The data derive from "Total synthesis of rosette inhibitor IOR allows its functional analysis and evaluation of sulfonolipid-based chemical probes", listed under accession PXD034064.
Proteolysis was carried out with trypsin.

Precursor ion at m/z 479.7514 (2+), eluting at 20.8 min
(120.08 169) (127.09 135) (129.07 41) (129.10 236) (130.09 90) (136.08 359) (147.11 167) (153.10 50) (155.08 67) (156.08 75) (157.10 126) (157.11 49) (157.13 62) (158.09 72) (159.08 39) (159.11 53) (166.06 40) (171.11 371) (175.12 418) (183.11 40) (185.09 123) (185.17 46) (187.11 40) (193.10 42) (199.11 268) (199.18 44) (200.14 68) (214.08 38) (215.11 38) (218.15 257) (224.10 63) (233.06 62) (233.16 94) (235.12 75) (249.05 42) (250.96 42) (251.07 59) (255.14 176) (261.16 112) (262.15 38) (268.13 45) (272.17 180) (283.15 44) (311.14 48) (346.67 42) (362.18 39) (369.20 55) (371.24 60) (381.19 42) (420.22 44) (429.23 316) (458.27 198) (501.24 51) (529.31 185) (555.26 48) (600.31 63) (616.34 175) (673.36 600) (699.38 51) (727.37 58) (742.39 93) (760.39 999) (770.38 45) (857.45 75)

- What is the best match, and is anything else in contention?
  TPSGSASVPR
Confidence in the match: 0.99

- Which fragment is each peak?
  760.39: y8, 673.36: y7, 175.12: y1, 171.11: a2, 429.23: y9++, 199.11: b2, 458.27: y4, 529.31: y5, 272.17: y2, 255.14: y2-NH3, 616.34: y6, 157.10: int. PS-CO, 185.09: int. PS, 742.39: y8-H2O, 857.45: y9, 158.09: y1-NH3, 371.24: y3, 159.11: int. SV-CO, 157.11: y1-H2O, 268.13: b3-H2O, 420.22: y9-H2O++, 187.11: int. SV, 159.08: int. SA

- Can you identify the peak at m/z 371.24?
  The peak at m/z 371.24 comes from y3, that is, the last 3 residues (VPR), charge 1+.

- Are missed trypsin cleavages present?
  None present.

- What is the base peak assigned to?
  The ion y8 gives the peak at m/z 760.39; it corresponds to the last 8 residues (SGSASVPR), charge 1+.